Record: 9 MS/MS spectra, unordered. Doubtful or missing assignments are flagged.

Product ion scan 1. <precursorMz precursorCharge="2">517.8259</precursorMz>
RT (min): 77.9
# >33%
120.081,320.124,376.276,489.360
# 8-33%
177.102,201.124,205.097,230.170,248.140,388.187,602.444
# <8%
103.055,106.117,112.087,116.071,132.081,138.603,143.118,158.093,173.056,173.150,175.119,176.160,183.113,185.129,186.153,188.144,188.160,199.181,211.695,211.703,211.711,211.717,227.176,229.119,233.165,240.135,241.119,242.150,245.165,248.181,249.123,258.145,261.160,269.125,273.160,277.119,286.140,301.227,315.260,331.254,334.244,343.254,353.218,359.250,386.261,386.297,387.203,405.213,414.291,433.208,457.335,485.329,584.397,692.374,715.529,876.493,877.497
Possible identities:
- FGDLILK[TMT6plex]: very likely, 90%
Mods: a TMT 6/10/11-plex tag on K7
Backbone bonds with an ion: 5 of 6
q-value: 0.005
Ion assignments: 120.081 (imm. F); 173.056 (int GD); 177.102 (a2); 199.181 (int LI-CO); 201.124 (int DL-CO); 205.097 (b2); 227.176 (int LI); 229.119 (int DL); 230.170 (cleaved tag); 286.140 (int GDL); 320.124 (b3); 359.250 (y1-NH3); 376.276 (y1); 405.213 (a4); 433.208 (b4); 489.360 (y2); 602.444 (y3); 715.529 (y4)

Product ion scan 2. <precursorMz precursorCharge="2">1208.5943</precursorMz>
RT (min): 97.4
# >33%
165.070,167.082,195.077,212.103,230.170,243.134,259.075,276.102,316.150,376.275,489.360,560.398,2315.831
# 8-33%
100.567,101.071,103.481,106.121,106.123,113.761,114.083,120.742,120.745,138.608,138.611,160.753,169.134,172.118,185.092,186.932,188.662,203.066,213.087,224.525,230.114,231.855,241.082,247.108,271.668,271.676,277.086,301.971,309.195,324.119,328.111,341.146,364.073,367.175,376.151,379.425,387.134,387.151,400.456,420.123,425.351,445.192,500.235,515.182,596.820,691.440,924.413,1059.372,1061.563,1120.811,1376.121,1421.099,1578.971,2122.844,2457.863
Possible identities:
- SDLEM[Oxidation]QYETLQEELMALK[TMT6plex]: likely, 65%
Ion assignments: 101.071 (imm. Q); 203.066 (b2); 230.170 (cleaved tag); 316.150 (b3); 376.275 (y1); 445.192 (b4); 489.360 (y2); 560.398 (y3); 691.440 (y4)

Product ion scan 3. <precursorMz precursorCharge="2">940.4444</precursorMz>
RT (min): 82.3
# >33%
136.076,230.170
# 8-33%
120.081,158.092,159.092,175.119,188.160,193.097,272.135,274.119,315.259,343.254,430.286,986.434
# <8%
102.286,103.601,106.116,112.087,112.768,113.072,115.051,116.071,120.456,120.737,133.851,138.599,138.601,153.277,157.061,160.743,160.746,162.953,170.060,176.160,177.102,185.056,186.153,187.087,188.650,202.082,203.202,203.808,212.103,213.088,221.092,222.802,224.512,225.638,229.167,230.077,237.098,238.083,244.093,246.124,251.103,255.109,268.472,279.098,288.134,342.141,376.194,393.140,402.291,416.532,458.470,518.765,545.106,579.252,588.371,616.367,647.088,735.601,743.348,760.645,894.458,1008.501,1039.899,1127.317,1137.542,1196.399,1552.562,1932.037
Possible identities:
- [TMT6plex]-ISWYDNEFGYSNR: near certain, 99%
Mods: a TMT 6/10/11-plex tag on the N-terminus
Backbone bonds with an ion: 8 of 12
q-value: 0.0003
Ion assignments: 112.087 (imm. R-NH3); 120.081 (imm. F); 136.076 (imm. Y); 158.092 (y1-NH3); 159.092 (imm. W); 175.119 (y1); 230.170 (cleaved tag); 272.135 (y2-NH3); 315.259 (a1); 343.254 (b1); 376.194 (y3); 393.140 (int YDN); 402.291 (a2); 430.286 (b2); 579.252 (y5-NH3); 588.371 (a3); 616.367 (b3); 743.348 (y6); 894.458 (b5); 986.434 (y8); 1008.501 (b6); 1137.542 (b7)

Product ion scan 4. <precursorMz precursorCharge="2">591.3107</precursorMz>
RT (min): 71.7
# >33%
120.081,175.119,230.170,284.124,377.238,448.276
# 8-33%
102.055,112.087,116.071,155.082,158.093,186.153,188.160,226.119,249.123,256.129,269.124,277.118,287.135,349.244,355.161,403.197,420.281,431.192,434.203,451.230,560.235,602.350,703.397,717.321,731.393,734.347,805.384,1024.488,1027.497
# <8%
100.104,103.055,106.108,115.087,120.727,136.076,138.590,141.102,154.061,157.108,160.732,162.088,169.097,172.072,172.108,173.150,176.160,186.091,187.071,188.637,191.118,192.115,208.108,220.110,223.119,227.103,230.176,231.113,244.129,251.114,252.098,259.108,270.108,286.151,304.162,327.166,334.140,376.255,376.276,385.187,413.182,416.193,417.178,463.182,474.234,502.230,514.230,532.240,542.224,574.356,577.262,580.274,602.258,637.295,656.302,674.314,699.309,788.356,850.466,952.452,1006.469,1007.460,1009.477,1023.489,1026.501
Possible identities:
- [TMT6plex]-FAPGEFER: near certain, 99%
Mods: a TMT 6/10/11-plex tag on the N-terminus
Backbone bonds with an ion: 7 of 7
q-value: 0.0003
Source protein: DNA topoisomerase 2 (Top2, P15348)
Protein's organism: Drosophila melanogaster
Ion assignments: 102.055 (imm. E); 112.087 (imm. R-NH3); 120.081 (imm. F); 141.102 (int AP-CO); 155.082 (int PG); 157.108 (y1-H2O); 158.093 (y1-NH3); 169.097 (int AP); 175.119 (y1); 187.071 (int GE); 226.119 (int APG); 230.170 (cleaved tag); 249.123 (int EF-CO); 259.108 (int EF-H2O); 277.118 (int EF); 284.124 (int PGE); 286.151 (y2-H2O); 287.135 (y2-NH3); 304.162 (y2); 334.140 (int GEF); 349.244 (a1); 355.161 (int APGE); 377.238 (b1); 403.197 (y7++); 420.281 (a2); 431.192 (int PGEF); 434.203 (y3-NH3); 448.276 (b2); 451.230 (y3); 463.182 (int GEFE); 560.235 (int PGEFE); 574.356 (a4); 580.274 (y4); 602.350 (b4); 637.295 (y5); 703.397 (a5); 717.321 (y6-NH3); 731.393 (b5); 734.347 (y6); 788.356 (y7-NH3); 805.384 (y7)

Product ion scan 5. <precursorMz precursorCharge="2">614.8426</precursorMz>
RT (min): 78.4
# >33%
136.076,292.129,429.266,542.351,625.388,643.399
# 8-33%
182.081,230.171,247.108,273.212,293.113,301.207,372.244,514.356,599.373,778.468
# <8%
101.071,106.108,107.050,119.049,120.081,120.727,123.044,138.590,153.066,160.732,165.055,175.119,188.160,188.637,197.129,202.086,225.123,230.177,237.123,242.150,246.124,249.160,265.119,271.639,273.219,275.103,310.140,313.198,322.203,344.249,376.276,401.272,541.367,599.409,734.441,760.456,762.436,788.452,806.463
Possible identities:
- [TMT6plex]-AAGITYIQY: near certain, 99%
Mods: a TMT 6/10/11-plex tag on the N-terminus
Backbone bonds with an ion: 8 of 8
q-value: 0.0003
Source protein: Protein stunted (sun, Q9VXN2)
Protein's organism: Drosophila melanogaster
Ion assignments: 101.071 (imm. Q); 136.076 (imm. Y); 182.081 (y1); 230.171 (cleaved tag); 237.123 (int TY-CO); 242.150 (int IQ); 247.108 (int TY-H2O); 265.119 (int TY); 273.212 (a1); 292.129 (y2-H2O); 293.113 (y2-NH3); 301.207 (b1); 310.140 (y2); 344.249 (a2); 372.244 (b2); 401.272 (a3); 429.266 (b3); 514.356 (a4); 542.351 (b4); 625.388 (b5-H2O); 643.399 (b5); 778.468 (a6); 788.452 (b6-H2O); 806.463 (b6)

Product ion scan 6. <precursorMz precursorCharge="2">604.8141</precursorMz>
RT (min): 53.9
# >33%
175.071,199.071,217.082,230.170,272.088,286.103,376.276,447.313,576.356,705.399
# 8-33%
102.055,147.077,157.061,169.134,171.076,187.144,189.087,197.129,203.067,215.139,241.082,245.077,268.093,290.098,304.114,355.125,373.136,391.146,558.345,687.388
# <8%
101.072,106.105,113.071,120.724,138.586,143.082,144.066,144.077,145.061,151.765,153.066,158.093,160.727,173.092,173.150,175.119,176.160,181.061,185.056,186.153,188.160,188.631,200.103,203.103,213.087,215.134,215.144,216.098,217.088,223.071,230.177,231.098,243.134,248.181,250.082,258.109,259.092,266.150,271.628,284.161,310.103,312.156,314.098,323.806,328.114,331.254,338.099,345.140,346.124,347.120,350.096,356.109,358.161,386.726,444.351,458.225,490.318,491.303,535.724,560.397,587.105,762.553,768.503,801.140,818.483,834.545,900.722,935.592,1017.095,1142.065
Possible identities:
- SSDTIEEAK[TMT6plex]: near certain, 99%
Mods: a TMT 6/10/11-plex tag on K9
Backbone bonds with an ion: 7 of 8
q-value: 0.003
Ion assignments: 102.055 (imm. E); 147.077 (a2); 157.061 (b2-H2O); 175.071 (b2); 230.170 (cleaved tag); 272.088 (b3-H2O); 286.103 (int SDT-H2O); 290.098 (b3); 304.114 (int SDT); 373.136 (b4-H2O); 376.276 (y1); 391.146 (b4); 447.313 (y2); 558.345 (y3-H2O); 576.356 (y3); 687.388 (y4-H2O); 705.399 (y4); 818.483 (y5)

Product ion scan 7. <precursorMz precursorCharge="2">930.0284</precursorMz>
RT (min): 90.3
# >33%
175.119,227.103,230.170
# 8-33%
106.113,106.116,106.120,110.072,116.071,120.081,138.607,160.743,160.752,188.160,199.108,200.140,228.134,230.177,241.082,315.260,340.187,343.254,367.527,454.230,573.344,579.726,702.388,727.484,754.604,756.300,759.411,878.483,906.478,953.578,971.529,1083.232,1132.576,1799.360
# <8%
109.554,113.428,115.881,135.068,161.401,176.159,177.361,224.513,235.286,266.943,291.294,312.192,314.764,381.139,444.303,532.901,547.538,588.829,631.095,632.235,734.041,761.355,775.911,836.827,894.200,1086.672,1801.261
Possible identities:
- [TMT6plex]-ITEEGFPEINLLVR: near certain, 99%
Mods: a TMT 6/10/11-plex tag on the N-terminus
Backbone bonds with an ion: 8 of 13
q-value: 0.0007
Source protein: FACT complex subunit spt16 (dre4, Q8IRG6)
Protein's organism: Drosophila melanogaster
Ion assignments: 120.081 (imm. F); 175.119 (y1); 230.170 (cleaved tag); 315.260 (a1); 340.187 (int PEI); 343.254 (b1); 444.303 (b2); 454.230 (int PEIN); 573.344 (b3); 702.388 (b4); 727.484 (y6); 759.411 (b5); 878.483 (a6); 906.478 (b6); 953.578 (y8); 1132.576 (b8)

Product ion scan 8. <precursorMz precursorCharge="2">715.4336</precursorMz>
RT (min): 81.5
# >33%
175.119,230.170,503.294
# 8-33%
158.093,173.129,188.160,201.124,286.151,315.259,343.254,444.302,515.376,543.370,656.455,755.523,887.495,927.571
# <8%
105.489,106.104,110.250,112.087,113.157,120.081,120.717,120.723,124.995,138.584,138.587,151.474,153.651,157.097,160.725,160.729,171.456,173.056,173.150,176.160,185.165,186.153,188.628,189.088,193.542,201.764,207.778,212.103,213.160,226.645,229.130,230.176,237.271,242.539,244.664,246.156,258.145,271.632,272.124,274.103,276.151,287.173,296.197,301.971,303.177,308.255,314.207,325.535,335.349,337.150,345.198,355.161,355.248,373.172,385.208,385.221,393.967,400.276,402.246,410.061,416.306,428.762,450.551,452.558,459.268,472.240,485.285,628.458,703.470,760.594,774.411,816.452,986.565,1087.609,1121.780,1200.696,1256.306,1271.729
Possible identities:
- [TMT6plex]-LTVLVGDTVGAR: near certain, 99%
Mods: a TMT 6/10/11-plex tag on the N-terminus
Backbone bonds with an ion: 10 of 11
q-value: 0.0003
Ion assignments: 112.087 (imm. R-NH3); 157.097 (int VG); 158.093 (y1-NH3); 173.056 (int GD); 173.129 (int TV-CO); 175.119 (y1); 185.165 (int VL-CO); 201.124 (int TV); 213.160 (int VL); 229.130 (y2-NH3); 230.170 (cleaved tag); 246.156 (y2); 258.145 (int TVG); 272.124 (int VGD); 274.103 (int GDT); 286.151 (y3-NH3); 296.197 (int TVL-H2O); 303.177 (y3); 314.207 (int TVL); 315.259 (a1); 343.254 (b1); 373.172 (int VGDT); 385.208 (int LVGD); 385.221 (y4-NH3); 402.246 (y4); 416.306 (a2); 444.302 (b2); 485.285 (y5-H2O); 503.294 (y5); 515.376 (a3); 543.370 (b3); 628.458 (a4); 656.455 (b4); 755.523 (b5); 774.411 (y8); 887.495 (y9); 927.571 (b7); 986.565 (y10); 1087.609 (y11)

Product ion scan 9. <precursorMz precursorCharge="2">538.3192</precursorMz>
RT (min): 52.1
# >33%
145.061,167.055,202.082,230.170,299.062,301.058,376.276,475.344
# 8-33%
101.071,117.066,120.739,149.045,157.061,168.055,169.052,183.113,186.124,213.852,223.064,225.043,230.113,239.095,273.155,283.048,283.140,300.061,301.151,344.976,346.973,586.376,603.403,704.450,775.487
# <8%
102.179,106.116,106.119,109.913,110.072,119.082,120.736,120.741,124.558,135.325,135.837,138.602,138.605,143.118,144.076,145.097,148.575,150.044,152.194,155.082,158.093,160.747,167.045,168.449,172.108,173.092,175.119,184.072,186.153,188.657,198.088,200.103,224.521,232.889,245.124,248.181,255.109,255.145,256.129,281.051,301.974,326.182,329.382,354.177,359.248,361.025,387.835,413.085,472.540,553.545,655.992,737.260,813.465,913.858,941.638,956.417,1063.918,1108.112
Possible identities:
- SGGVATQVK[TMT6plex]: near certain, 99%
Mods: a TMT 6/10/11-plex tag on K9
Backbone bonds with an ion: 7 of 8
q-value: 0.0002
Source protein: E1 ubiquitin-activating enzyme (Uba1, Q8T0L3)
Protein's organism: Drosophila melanogaster
Ion assignments: 101.071 (imm. Q); 117.066 (a2); 145.061 (b2); 184.072 (b3-H2O); 202.082 (b3); 230.170 (cleaved tag); 273.155 (a4); 283.140 (b4-H2O); 301.151 (b4); 354.177 (b5-H2O); 359.248 (y1-NH3); 376.276 (y1); 475.344 (y2); 586.376 (y3-NH3); 603.403 (y3); 704.450 (y4); 775.487 (y5)

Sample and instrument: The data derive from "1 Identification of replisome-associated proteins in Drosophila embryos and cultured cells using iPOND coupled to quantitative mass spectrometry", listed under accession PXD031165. The sample was taken from Drosophila melanogaster. iPOND (isolation of proteins on nascent DNA) coupled to TMT quantitative proteomics was used to identify replication fork-associated proteins in post-MZT Drosophila embryos and cultured S2 cells. EdU pulse-labelled samples were compared with thymidine chase controls across biological replicates multiplexed in one TMT experiment per system. Experimental condition: material: whole embryos; time: 3-5 h after egg laying (post-MZT); extract: iPOND streptavidin pull-down of EdU-labelled nascent chromatin; multiplexed conditions: EdU pulse and thymidine chase replicates. The digest was prepared with trypsin. Fragmentation was carried out by HCD.